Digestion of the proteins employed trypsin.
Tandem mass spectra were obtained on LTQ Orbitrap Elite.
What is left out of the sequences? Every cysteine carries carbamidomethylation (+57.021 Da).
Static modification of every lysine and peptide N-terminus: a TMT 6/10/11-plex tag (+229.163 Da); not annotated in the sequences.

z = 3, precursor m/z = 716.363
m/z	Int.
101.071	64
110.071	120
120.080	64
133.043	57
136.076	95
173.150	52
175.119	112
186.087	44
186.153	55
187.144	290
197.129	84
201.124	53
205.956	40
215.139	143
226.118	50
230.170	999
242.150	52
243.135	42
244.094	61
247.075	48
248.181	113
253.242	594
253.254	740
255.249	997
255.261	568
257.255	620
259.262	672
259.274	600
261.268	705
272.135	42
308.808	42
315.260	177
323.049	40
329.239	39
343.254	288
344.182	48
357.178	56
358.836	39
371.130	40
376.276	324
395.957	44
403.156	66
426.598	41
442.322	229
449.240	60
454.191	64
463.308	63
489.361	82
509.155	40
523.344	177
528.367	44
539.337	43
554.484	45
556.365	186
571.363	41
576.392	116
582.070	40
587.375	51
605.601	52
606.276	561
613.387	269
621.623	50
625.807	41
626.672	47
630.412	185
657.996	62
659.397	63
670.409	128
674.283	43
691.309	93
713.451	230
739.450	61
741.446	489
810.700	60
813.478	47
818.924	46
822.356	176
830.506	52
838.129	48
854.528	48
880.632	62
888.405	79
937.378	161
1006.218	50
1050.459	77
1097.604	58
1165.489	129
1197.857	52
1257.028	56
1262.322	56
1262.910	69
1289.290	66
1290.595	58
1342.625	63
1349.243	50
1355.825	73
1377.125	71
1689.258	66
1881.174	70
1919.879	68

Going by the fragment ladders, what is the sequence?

Precursor (3+) at m/z 716.363: neutral mass 2146.067 Da.

y ladder (C-terminus first), start = water + proton (19.018):
y1 175.119: +156.101 = R
y? 691.309: +516.190 = an unread stretch
y? 822.356: +131.047 = M
y? 937.378: +115.022 = D
y? 1050.459: +113.081 = L/I
y? 1165.489: +115.030 = D
Interval from the last y ion to the full peptide (MH+): 981.59 = an unread stretch

b ladder as read from the N-terminus, with a proton (1.007) as the base:
b1 343.254: +342.247 = L/I with the terminal +229.16
b2 442.322: +99.068 = V
b3 556.365: +114.043 = N
b4 613.387: +57.022 = G
b5 741.446: +128.059 = Q
b6 854.528: +113.082 = L/I

Given the precursor mass, the b ion at 854.528 and the y ion at 1165.489 break bonds that are 128.06 apart: Q

Together the steps give LVNGQLQDLDM[516.190]R, with each open stretch written as its mass. Read L as L or I.

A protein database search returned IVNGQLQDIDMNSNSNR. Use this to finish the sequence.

516.190 Da is NSNSN, whose residues add up to 516.193.
Total: 2146.064 Da calculated, 2146.067 Da from the precursor.

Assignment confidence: 99%
Matched peaks: 230.170 tag ion; 741.446 b5; 343.254 b1; 613.387 b4; 713.451 a5; 442.322 b2; 556.365 b3; 315.260 a1; 822.356 y7; 937.378 y8; 1165.489 y10; 175.119 y1; 691.309 y6; 1050.459 y9; 101.071 immonium Q; 854.528 b6; 528.367 a3; 674.283 y6-NH3; 539.337 b3-NH3; 272.135 y2-NH3